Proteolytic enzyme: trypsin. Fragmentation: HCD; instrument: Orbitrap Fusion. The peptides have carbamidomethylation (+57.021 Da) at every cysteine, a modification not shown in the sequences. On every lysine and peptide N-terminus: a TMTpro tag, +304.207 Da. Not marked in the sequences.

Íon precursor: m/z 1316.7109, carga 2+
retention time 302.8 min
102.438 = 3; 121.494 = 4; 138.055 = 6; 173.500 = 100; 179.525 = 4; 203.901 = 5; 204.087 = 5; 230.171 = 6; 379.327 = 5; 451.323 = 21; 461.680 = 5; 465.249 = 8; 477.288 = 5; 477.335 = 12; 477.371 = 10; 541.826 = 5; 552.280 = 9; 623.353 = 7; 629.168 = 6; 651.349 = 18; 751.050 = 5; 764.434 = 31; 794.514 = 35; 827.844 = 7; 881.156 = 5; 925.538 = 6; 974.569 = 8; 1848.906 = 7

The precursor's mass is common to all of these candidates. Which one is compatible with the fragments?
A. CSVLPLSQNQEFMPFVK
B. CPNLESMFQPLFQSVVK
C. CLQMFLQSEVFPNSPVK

A, which is CSVLPLSQNQEFMPFVK. Match counts for b and y ions: 7 for A, 2 for B and 2 for C.

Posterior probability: 99%
Ion assignments: {"y1": 451.323, "y4": 794.514, "b1": 465.249, "b2": 552.280, "b3": 651.349, "b4": 764.434, "b6": 974.569, "a3": 623.353}